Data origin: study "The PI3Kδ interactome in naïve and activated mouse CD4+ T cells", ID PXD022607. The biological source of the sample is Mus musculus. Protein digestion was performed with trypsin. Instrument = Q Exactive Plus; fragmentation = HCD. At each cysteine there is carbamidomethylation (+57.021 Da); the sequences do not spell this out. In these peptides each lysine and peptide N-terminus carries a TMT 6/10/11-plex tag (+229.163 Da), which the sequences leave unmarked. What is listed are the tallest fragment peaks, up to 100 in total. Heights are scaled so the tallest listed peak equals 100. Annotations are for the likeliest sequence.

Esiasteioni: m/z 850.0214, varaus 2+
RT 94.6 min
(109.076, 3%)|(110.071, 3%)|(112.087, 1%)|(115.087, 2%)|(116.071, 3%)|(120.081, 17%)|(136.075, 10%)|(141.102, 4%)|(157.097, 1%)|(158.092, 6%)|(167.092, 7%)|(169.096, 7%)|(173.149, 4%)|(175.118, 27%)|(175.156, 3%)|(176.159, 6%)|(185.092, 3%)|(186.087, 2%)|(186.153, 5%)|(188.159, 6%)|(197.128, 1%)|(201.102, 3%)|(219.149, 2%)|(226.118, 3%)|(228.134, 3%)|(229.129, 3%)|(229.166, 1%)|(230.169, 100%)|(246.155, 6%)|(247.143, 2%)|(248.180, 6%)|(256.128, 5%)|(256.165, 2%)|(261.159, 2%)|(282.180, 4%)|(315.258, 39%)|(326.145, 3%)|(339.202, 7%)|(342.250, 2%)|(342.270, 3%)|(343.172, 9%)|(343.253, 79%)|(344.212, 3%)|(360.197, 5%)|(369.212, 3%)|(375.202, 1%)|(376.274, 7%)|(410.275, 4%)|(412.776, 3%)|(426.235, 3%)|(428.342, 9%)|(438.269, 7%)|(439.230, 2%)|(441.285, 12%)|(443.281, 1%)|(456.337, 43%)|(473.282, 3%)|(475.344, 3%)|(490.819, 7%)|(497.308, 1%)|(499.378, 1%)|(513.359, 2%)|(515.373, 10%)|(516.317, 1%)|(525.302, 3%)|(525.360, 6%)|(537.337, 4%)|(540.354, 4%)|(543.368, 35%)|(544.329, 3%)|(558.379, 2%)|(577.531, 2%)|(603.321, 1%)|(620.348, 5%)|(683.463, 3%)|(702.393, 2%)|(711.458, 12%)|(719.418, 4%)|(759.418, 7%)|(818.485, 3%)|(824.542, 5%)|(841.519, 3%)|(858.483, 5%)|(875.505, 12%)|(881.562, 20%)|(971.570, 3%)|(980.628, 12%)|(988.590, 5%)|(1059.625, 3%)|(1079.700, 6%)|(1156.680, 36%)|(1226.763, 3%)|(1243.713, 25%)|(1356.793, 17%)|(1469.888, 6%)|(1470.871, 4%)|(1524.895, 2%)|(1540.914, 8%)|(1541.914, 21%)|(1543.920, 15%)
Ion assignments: 175.118 y1, 246.155 y2, 360.197 y3, 473.282 y4, 620.348 y5, 719.418 y6, 818.485 y7, 875.505 y8, 988.590 y9, 1059.625 y10, 1156.680 y11, 1243.713 y12, 1356.793 y13, 343.253 b1, 456.337 b2, 543.368 b3, 711.458 b5, 824.542 b6, 881.562 b7, 980.628 b8, 1079.700 b9, 1226.763 b10, 158.092 y1-NH3, 229.129 y2-NH3, 343.172 y3-NH3, 603.321 y5-NH3, 702.393 y6-NH3, 858.483 y8-NH3, 971.570 y9-NH3, 525.360 b3-H2O, 315.258 a1, 428.342 a2, 515.373 a3, 683.463 a5, 141.102 internal PA-CO, 157.097 internal GV, 169.096 internal PA, 185.092 internal SP, 186.087 internal NA, 219.149 internal VF-CO, 228.134 internal LN, 247.143 internal VF, 256.128 internal SPA, 256.165 internal GVV, 261.159 internal FL, 282.180 internal PAL, 339.202 internal PALG, 369.212 internal LSPA, 375.202 internal FLN, 438.269 internal PALGV, 537.337 internal PALGVV, 112.087 immonium R-NH3, 120.081 immonium F, 230.169 tag ion
Best hit: LLSPALGVVFLNAR 99%
Chemical formula: C77[13C]4H136N19[15N]O19 | Calculated mass: 1698.0395 Da | Taxon: Mus musculus | Precursor neutral mass: 1698.028 Da